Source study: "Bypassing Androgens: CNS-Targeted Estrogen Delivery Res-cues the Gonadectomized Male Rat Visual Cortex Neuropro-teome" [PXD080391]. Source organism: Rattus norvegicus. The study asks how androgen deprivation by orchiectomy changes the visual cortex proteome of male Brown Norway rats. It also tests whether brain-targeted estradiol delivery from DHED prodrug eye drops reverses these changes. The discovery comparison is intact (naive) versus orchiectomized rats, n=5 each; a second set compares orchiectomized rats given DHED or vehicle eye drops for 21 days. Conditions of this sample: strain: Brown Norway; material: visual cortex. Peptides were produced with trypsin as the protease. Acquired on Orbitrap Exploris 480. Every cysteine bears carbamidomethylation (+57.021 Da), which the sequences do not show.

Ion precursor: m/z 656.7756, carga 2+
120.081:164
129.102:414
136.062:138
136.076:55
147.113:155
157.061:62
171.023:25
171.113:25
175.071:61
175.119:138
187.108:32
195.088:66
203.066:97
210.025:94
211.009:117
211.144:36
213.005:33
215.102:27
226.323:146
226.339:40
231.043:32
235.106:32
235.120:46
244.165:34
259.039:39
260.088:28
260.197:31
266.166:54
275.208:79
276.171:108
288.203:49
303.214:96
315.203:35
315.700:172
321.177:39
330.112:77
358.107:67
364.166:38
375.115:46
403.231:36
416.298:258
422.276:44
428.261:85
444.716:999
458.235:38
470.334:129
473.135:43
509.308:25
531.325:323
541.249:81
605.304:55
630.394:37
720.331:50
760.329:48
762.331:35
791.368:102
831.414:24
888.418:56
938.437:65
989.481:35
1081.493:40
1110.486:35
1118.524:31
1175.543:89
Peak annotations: 147.11 y1 +K; 321.18 y3 +SS; 458.24 y4 +H; 605.30 y5 +F; 720.33 y6 +D; 791.37 y7 +A; 938.44 y8 +F; 1110.49 y10 +GD; 203.07 b2 +SD; 260.09 b3 +G; 375.12 b4 +D; 129.10 y1-H2O; 175.07 a2; 120.08 Imm-F
Top candidate: SDGDFADFHSSK
Reliability: high, 99%
Next best: n/a
PTMs: none | Monoisotopic mass: 1311.5368 Da | Precursor error: -0.1 ppm | Matched intensity: 23% | Cleavages seen: 9 of 11 | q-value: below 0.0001 | Neutral mass: 1311.537 Da | Residues whose order the peaks leave open: S1-D2